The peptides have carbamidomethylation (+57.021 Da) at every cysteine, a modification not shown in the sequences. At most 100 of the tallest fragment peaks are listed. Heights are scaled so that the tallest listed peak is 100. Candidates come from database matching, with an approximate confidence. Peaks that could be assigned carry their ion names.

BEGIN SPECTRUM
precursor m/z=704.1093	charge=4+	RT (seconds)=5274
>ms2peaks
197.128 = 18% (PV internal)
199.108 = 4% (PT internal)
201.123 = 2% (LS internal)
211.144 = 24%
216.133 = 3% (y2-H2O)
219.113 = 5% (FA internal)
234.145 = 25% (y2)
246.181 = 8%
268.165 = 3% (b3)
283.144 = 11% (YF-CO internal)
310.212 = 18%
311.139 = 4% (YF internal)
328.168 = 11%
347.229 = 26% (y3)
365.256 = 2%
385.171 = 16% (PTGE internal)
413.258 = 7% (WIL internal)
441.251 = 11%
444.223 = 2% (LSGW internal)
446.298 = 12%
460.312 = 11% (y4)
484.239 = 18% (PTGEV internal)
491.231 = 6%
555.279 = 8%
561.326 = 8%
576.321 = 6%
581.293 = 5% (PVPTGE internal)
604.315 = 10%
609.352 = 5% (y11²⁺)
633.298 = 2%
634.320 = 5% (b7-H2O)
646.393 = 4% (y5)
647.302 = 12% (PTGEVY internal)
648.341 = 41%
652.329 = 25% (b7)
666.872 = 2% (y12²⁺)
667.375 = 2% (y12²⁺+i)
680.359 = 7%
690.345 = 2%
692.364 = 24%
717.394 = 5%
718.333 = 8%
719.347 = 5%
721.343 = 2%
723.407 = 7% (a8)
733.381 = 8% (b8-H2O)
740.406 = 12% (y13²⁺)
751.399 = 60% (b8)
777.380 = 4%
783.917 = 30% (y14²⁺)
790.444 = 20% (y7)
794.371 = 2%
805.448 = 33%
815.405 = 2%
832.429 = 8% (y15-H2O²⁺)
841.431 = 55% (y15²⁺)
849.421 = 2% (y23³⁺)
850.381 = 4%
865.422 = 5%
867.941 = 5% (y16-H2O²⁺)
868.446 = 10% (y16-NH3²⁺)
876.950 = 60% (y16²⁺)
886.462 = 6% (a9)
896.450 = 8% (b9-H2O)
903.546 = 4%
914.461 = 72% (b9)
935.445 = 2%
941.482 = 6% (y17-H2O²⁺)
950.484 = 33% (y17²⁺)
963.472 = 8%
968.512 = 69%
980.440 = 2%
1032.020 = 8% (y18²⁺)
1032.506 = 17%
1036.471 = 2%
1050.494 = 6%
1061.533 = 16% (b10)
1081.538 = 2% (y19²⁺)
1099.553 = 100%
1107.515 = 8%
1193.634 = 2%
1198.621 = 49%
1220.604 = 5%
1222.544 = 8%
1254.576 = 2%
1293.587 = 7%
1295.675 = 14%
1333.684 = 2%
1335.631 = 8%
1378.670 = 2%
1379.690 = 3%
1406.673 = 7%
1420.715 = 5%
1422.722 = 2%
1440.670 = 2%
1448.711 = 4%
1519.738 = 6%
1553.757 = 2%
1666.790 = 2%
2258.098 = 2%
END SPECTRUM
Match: APVPTGEVYFADSFDRGTLSGWILSK (prob. 0.99)
Calculated mass: 2812.4072 Da
Cleavages seen: 15 of 25
Protein match: Calnexin (CANX, P27824)
Protein positions: 62-87
Neutral mass: 2812.408 Da
Residues the ladder does not order: A1-V3, P4-E7, R16-L19, S20-G21, S25-K26
Likely co-fragmented peptide: LPVMYLMDSIVK/2 at m/z 704.88, with b2 211.144, y2 246.181, b3 310.212, b4 441.251, y4 446.298, y5 561.326, b5 604.315, y6 692.364, y7 805.448, b8 963.472, y8 968.512, b9 1050.494, y9 1099.553, y10 1198.621, y11 1295.675

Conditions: In terms of species, the sample is from Homo sapiens. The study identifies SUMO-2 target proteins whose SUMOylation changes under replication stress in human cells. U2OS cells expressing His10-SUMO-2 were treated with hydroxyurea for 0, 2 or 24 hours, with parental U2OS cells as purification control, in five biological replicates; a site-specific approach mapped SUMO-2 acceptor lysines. Recorded for this sample: strain: U2OS; treatment: untreated; time: 0 h; extract: His10-SUMO-2 conjugate purification (denaturing). Proteolysis was carried out with trypsin. The method of fragmentation was HCD.